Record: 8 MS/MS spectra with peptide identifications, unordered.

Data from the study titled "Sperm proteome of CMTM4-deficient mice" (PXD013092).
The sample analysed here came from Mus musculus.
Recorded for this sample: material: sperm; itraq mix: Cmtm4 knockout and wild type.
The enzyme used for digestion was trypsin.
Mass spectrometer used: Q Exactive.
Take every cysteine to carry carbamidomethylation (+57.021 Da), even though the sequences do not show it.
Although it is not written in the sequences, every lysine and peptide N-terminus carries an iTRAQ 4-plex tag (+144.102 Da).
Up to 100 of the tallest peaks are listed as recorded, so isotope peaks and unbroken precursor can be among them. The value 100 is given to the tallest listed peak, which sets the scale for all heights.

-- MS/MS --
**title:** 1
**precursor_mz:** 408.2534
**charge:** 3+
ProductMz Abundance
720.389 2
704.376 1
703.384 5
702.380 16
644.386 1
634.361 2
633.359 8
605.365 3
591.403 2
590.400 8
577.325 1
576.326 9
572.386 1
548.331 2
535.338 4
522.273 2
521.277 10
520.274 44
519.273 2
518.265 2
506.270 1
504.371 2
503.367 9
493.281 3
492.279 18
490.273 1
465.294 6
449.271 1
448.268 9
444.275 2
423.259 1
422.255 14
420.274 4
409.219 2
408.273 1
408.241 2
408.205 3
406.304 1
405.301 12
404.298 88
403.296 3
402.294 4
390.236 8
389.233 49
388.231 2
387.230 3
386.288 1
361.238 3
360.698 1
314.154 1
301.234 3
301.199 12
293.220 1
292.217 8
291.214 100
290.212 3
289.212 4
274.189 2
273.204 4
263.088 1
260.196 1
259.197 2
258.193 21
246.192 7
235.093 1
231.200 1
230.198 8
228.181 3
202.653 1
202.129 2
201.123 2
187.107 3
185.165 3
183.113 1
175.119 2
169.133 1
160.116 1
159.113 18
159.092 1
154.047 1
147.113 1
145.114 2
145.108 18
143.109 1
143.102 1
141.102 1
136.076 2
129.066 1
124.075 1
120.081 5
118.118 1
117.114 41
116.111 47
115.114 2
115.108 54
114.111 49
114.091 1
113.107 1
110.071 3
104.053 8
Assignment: IMMLSVLK
Confidence: 0.99
Mods: only the fixed ones
Elemental formula: C50[13C]6H103N11[15N]2O12S2
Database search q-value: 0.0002
Protein's organism: Mus musculus
Residues the ladder does not order: none
Matched peaks: 104.053 imm M; 114.111 reporter ion; 115.108 reporter ion; 115.114 reporter ion; 116.111 reporter ion; 117.114 reporter ion; 118.118 reporter ion 13C; 145.108 whole tag; 159.113 int. SV-CO; 160.116 int. SV-CO 13C; 183.113 int. LS-H2O; 187.107 int. SV; 201.123 int. LS; 202.653 y2^2; 230.198 a1; 231.200 a1 13C; 235.093 int. MM-CO; 258.193 b1; 259.197 b1 13C; 263.088 int. MM; 273.204 y1-H2O; 274.189 y1-NH3; 291.214 y1; 292.217 y1 13C; 293.220 y1 13C2; 361.238 a2; 386.288 y2-H2O; 389.233 b2; 390.236 b2 13C; 404.298 y2; 405.301 y2 13C; 406.304 y2 13C2; 492.279 a3; 493.281 a3 13C; 503.367 y3; 504.371 y3 13C; 520.274 b3; 521.277 b3 13C; 572.386 y4-H2O; 590.400 y4; 591.403 y4 13C; 605.365 a4; 633.359 b4; 634.361 b4 13C; 702.380 b5-H2O; 703.384 b5-H2O 13C; 720.389 b5

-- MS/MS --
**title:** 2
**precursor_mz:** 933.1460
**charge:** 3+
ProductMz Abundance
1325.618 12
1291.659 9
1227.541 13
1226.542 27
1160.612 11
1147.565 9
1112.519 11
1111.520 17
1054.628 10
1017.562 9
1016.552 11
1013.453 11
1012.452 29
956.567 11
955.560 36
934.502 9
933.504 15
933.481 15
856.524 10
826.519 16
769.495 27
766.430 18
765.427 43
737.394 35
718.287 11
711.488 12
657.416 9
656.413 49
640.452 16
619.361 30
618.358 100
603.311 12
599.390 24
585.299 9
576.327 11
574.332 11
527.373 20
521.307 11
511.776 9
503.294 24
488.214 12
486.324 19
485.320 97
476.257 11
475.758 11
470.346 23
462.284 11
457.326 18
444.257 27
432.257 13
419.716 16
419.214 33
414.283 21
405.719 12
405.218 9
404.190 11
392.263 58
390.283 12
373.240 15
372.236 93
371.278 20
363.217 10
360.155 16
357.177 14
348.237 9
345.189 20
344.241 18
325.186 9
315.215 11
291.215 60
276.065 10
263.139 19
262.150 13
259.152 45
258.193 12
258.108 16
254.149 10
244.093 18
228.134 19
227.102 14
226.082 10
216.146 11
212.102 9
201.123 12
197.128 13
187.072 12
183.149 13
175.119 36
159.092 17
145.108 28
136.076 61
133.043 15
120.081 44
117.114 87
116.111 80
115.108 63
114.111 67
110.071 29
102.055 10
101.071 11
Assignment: NIIPFDQM[Oxidation]TIDDLNEIFPETK
Confidence: 0.99
Mods: oxidation on M8
Elemental formula: C120[13C]6H197N27[15N]2O40S
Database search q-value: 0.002
Protein's organism: Mus musculus
Residues the ladder does not order: P4-I16
Matched peaks: 101.071 imm Q; 102.055 imm E; 114.111 reporter ion; 115.108 reporter ion; 116.111 reporter ion; 117.114 reporter ion; 120.081 imm F; 145.108 whole tag; 259.152 b1; 291.215 y1; 344.241 a2; 357.177 int. LNE; 360.155 int. PFD; 372.236 b2; 373.240 b2 13C; 392.263 y2; 457.326 a3; 485.320 b3; 486.324 b3 13C; 488.214 int. PFDQ; 503.294 y3-H2O; 521.307 y3; 618.358 y4; 619.361 y4 13C; 765.427 y5; 766.430 y5 13C

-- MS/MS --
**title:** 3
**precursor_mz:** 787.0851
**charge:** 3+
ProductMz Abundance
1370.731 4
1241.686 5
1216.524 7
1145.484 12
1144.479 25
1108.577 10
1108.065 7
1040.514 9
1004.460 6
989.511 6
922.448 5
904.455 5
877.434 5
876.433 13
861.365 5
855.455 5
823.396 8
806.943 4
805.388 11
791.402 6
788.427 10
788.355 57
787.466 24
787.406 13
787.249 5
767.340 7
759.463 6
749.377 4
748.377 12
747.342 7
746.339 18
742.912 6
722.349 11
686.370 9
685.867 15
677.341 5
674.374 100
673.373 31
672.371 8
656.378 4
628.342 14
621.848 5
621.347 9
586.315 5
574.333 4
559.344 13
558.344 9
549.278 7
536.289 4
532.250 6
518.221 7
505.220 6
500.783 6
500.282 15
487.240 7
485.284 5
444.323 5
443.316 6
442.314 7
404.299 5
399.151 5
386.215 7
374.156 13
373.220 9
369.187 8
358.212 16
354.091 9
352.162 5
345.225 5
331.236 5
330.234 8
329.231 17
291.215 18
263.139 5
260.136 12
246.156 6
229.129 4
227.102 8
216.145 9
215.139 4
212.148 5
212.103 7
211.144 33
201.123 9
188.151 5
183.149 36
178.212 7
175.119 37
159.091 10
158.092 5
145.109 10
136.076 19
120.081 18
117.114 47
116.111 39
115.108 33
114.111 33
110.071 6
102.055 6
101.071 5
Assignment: DIILREDLEELQAQYPNR
Confidence: 0.99
Mods: only the fixed ones
Elemental formula: C100[13C]3H167N28[15N]O34
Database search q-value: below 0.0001
Protein's organism: Mus musculus
Residues the ladder does not order: I3-D7, L8-E9, P16-N17
Matched peaks: 101.071 imm Q; 102.055 imm E; 114.111 reporter ion; 115.108 reporter ion; 116.111 reporter ion; 117.114 reporter ion; 136.076 imm Y; 145.109 whole tag; 158.092 y1-NH3; 175.119 y1; 260.136 b1; 345.225 a2; 369.187 y3-NH3; 373.220 b2; 386.215 y3; 500.282 b7^2; 500.783 b7^2 13C; 532.250 y4-NH3; 549.278 y4; 621.347 b9^2; 621.848 b9^2 13C; 677.341 y5; 685.867 b10^2; 686.370 b10^2 13C; 748.377 y6; 749.377 y6 13C; 876.433 y7; 877.434 y7 13C; 989.511 y8; 1241.686 b9; 1370.731 b10

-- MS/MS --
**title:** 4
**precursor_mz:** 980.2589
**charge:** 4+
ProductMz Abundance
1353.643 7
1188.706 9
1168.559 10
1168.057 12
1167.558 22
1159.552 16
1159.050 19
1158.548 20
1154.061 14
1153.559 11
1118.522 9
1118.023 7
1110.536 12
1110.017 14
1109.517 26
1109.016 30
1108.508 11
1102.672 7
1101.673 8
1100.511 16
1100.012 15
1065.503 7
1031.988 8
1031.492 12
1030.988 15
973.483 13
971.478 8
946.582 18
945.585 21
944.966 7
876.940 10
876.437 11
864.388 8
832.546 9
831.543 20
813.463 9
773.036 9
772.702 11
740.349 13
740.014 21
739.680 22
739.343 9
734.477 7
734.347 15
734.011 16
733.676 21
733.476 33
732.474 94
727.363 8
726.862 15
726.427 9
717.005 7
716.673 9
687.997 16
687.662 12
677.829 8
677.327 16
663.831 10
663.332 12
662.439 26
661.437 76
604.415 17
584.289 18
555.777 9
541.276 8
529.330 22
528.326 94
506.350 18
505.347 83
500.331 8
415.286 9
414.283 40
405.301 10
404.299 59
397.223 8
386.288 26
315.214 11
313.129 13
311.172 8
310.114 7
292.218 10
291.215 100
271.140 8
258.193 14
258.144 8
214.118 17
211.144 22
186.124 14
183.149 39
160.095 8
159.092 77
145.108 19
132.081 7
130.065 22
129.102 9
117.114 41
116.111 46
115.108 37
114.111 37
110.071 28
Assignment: LGVNPTSCHGWVLGEHGDSSVPIWSGVNVAGVTLK
Confidence: 0.99
Mods: only the fixed ones
Elemental formula: C169[13C]6H273N47[15N]2O51S
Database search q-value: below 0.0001
Protein's organism: Mus musculus
Residues the ladder does not order: P5-T6, L13-E15, G17-D18, V21-W24, G26-V27
Matched peaks: 110.071 imm H; 114.111 reporter ion; 115.108 reporter ion; 116.111 reporter ion; 117.114 reporter ion; 145.108 whole tag; 159.092 imm W; 160.095 imm W 13C; 183.149 int. PI-CO; 186.124 int. VN-CO; 211.144 int. PI; 214.118 int. VN; 258.144 int. GVT; 258.193 b1; 271.140 int. GVN; 291.215 y1; 292.218 y1 13C; 310.114 int. HGD; 311.172 int. VNP; 315.214 b2; 386.288 a3; 397.223 int. PIW; 404.299 y2; 405.301 y2 13C; 414.283 b3; 415.286 b3 13C; 500.331 a4; 505.347 y3; 506.350 y3 13C; 528.326 b4; 529.330 b4 13C; 541.276 int. PIWSG; 555.777 b9^2; 584.289 b10^2; 604.415 y4; 661.437 y5; 662.439 y5 13C; 677.327 b11^2; 677.829 b11^2 13C; 687.662 b18^3; 687.997 b18^3 13C; 716.673 b19^3; 717.005 b19^3 13C; 726.427 b6; 726.862 b12^2; 727.363 b12^2 13C; 732.474 y6; 733.476 y6 13C; 813.463 b7; 831.543 y7; 832.546 y7 13C; 876.437 b15^2; 876.940 y32^4; 944.966 b16^2; 945.585 y8; 946.582 y8 13C; 973.483 b8; 1030.988 b18^2; 1031.492 b18^2 13C; 1031.988 b18^2 13C2; 1065.503 b19-H2O^2; 1101.673 y10; 1102.672 y10 13C; 1109.016 b20-H2O^2; 1109.517 b20-H2O^2 13C; 1110.017 b20-H2O^2 13C2; 1118.023 b20^2; 1118.522 b20^2 13C; 1158.548 b21-H2O^2; 1159.050 b21-H2O^2 13C; 1159.552 b21-H2O^2 13C2; 1188.706 y11; 1353.643 b11

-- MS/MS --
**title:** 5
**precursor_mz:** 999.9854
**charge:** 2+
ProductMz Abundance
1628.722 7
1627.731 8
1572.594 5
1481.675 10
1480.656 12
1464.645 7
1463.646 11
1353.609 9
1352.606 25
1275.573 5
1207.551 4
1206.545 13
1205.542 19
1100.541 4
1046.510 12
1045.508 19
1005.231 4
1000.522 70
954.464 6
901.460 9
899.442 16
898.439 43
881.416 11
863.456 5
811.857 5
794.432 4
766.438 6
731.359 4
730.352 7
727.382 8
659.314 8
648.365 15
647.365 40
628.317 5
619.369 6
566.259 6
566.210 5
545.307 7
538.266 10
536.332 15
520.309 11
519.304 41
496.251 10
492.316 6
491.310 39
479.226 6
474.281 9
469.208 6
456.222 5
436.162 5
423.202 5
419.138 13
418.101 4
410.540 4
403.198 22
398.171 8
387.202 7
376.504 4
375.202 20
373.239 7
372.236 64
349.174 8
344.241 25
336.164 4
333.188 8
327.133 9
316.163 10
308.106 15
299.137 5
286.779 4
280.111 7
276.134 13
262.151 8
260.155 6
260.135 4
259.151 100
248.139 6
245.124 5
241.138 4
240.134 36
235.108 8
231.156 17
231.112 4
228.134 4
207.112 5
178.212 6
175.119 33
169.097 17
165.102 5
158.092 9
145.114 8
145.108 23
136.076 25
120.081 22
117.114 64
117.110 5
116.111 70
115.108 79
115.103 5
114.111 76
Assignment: NLFQFCFPAAYYASR
Confidence: 0.99
Mods: only the fixed ones
Elemental formula: C92[13C]3H131N22[15N]O23S
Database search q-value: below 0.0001
Protein's organism: Mus musculus
Residues the ladder does not order: P8-A9
Matched peaks: 114.111 reporter ion; 115.103 reporter ion; 115.108 reporter ion; 116.111 reporter ion; 117.110 reporter ion; 117.114 reporter ion; 120.081 imm F; 136.076 imm Y; 145.108 whole tag; 158.092 y1-NH3; 169.097 int. PA; 175.119 y1; 207.112 int. AY-CO; 231.156 a1; 235.108 int. AY; 240.134 int. PAA; 241.138 int. PAA 13C; 245.124 y2-NH3; 248.139 int. FQ-CO; 259.151 b1; 260.155 b1 13C; 262.151 y2; 276.134 int. FQ; 280.111 int. FC-CO; 299.137 int. YY-CO; 308.106 int. FC; 316.163 y3-NH3; 327.133 int. YY; 333.188 y3; 344.241 a2; 372.236 b2; 373.239 b2 13C; 387.202 int. FPAA; 398.171 int. AYY; 403.198 int. PAAY; 423.202 int. FQF; 436.162 int. QFC; 469.208 int. AAYY; 479.226 y4-NH3; 491.310 a3; 492.316 a3 13C; 496.251 y4; 519.304 b3; 520.309 b3 13C; 566.259 int. PAAYY; 619.369 a4; 647.365 b4; 648.365 b4 13C; 659.314 y5; 730.352 y6; 731.359 y6 13C; 766.438 a5; 794.432 b5; 881.416 y8-NH3; 898.439 y8; 899.442 y8 13C; 954.464 b6; 1045.508 y9; 1046.510 y9 13C; 1205.542 y10; 1206.545 y10 13C; 1207.551 y10 13C2; 1352.606 y11; 1353.609 y11 13C; 1463.646 y12-NH3; 1464.645 y12-NH3 13C; 1480.656 y12; 1627.731 y13; 1628.722 y13 13C

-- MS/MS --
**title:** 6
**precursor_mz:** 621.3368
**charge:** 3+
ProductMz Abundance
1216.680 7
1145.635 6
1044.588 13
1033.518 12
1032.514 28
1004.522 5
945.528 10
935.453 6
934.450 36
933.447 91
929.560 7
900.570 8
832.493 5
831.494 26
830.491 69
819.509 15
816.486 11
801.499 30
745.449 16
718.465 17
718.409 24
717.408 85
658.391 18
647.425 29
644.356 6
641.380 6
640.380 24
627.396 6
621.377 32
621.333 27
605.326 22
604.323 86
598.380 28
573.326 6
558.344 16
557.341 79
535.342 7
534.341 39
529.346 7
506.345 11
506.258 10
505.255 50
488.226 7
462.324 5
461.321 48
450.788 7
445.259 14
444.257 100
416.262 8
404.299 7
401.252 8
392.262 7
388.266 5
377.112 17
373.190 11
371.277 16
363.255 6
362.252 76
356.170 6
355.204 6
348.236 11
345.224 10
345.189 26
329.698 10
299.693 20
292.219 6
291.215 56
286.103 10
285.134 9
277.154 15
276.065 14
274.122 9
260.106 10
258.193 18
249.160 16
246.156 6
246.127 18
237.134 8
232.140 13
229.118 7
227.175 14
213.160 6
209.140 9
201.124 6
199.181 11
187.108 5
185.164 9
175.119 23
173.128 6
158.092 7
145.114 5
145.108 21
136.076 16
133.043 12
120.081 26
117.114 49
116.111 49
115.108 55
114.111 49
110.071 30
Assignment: AEVITCDVLLVCIGR
Confidence: 0.99
Mods: only the fixed ones
Elemental formula: C77[13C]3H140N21[15N]O24S2
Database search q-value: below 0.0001
Protein's organism: Mus musculus
Residues the ladder does not order: A1-E2
Matched peaks: 114.111 reporter ion; 115.108 reporter ion; 116.111 reporter ion; 117.114 reporter ion; 133.043 imm C(cam); 145.108 whole tag; 158.092 y1-NH3; 175.119 y1; 185.164 int. VI-CO; 199.181 int. LL-CO; 201.124 int. EV-CO; 213.160 int. VI; 227.175 int. LL; 229.118 int. EV; 232.140 y2; 246.127 int. CI-CO; 260.106 int. VC; 274.122 int. CI; 276.065 int. CD; 345.189 b2; 345.224 y3; 373.190 int. LVC; 377.112 int. TCD; 416.262 a3; 444.257 b3; 445.259 b3 13C; 488.226 y4-NH3; 505.255 y4; 506.258 y4 13C; 529.346 a4; 557.341 b4; 558.344 b4 13C; 604.323 y5; 605.326 y5 13C; 621.333 parent^3; 640.380 b5-H2O; 641.380 b5-H2O 13C; 658.391 b5; 717.408 y6; 718.409 y6 13C; 830.491 y7; 831.494 y7 13C; 832.493 y7 13C2; 929.560 y8; 933.447 b7; 934.450 b7 13C; 935.453 b7 13C2; 1004.522 a8; 1032.514 b8; 1033.518 b8 13C; 1044.588 y9

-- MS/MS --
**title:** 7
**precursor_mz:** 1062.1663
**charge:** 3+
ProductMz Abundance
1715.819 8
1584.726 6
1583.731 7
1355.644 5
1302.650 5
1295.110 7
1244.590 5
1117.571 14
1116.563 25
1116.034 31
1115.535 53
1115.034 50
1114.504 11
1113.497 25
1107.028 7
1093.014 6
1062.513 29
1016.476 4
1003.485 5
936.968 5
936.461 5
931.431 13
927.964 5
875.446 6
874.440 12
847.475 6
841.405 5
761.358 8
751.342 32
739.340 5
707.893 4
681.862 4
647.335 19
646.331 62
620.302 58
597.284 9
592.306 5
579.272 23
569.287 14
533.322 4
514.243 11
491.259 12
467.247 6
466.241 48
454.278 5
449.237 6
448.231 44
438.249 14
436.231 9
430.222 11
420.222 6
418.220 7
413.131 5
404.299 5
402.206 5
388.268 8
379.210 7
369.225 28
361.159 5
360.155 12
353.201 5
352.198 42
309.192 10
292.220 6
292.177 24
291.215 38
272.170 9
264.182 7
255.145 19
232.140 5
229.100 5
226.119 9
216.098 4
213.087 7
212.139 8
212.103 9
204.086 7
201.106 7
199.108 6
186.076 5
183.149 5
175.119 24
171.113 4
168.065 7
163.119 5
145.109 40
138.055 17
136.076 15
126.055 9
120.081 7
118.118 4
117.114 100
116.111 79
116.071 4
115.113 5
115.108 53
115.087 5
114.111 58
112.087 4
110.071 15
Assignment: FSSMPFDPMERPTSQADLELDYNPPR
Confidence: 0.99
Mods: only the fixed ones
Elemental formula: C137[13C]3H210N35[15N]O45S2
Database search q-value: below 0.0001
Protein's organism: Mus musculus
Residues the ladder does not order: P5-F6, P8-E10, P12-Q15, A16-D17, Y22-N23
Matched peaks: 112.087 imm R-NH3; 114.111 reporter ion; 115.108 reporter ion; 115.113 reporter ion; 116.111 reporter ion; 117.114 reporter ion; 118.118 reporter ion 13C; 120.081 imm F; 136.076 imm Y; 145.109 whole tag; 171.113 int. PT-CO; 175.119 y1; 199.108 int. PT; 201.106 int. MP-CO; 212.103 int. NP; 213.087 int. DP; 216.098 int. SQ; 229.100 int. MP; 255.145 y2-NH3; 264.182 a1; 272.170 y2; 292.177 b1; 352.198 y3-NH3; 353.201 y3-NH3 13C; 360.155 int. PFD; 361.159 int. PFD 13C; 369.225 y3; 379.210 b2; 438.249 a3; 448.231 b3-H2O; 449.237 b3-H2O 13C; 466.241 b3; 467.247 b3 13C; 514.243 int. PMER; 569.287 a4; 579.272 b4-H2O; 597.284 b4; 646.331 y5; 647.335 y5 13C; 761.358 y6; 841.405 b6; 874.440 y7; 875.446 y7 13C; 927.964 y16-NH3^2; 936.461 y16^2; 936.968 y16^2 13C; 1003.485 y8; 1115.034 y19^2; 1115.535 y19^2 13C; 1116.034 y19^2 13C2; 1116.563 y9; 1117.571 y9 13C; 1302.650 y11; 1715.819 y15

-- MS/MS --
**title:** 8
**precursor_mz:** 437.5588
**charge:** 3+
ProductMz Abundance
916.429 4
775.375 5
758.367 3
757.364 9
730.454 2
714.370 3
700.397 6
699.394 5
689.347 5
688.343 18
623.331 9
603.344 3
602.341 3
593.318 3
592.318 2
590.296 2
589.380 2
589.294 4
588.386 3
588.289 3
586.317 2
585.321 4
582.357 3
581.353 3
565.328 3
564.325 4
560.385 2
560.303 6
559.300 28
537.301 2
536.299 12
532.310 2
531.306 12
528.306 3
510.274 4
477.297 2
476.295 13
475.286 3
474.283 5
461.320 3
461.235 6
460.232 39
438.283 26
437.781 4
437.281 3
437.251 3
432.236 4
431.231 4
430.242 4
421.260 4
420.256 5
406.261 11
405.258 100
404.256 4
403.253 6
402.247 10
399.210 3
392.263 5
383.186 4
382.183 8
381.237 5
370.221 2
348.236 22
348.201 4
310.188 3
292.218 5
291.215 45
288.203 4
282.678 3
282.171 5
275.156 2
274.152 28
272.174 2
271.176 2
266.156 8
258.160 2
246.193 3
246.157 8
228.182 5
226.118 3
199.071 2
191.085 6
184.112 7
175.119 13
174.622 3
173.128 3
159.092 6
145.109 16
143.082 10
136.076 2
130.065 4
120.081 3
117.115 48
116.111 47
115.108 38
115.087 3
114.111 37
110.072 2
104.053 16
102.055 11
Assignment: EWVESMGGK
Confidence: 0.99
Mods: only the fixed ones
Elemental formula: C52[13C]6H91N13[15N]2O17S
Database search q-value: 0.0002
Protein's organism: Mus musculus
Residues the ladder does not order: none
Matched peaks: 102.055 imm E; 104.053 imm M; 114.111 reporter ion; 115.108 reporter ion; 116.111 reporter ion; 117.115 reporter ion; 145.109 whole tag; 159.092 imm W; 174.622 y2^2; 246.157 a1; 274.152 b1; 275.156 b1 13C; 291.215 y1; 292.218 y1 13C; 348.236 y2; 405.258 y3; 406.261 y3 13C; 432.236 a2; 460.232 b2; 461.235 b2 13C; 531.306 a3; 532.310 a3 13C; 536.299 y4; 537.301 y4 13C; 559.300 b3; 560.303 b3 13C; 623.331 y5; 688.343 b4; 689.347 b4 13C; 757.364 b5-H2O; 758.367 b5-H2O 13C; 775.375 b5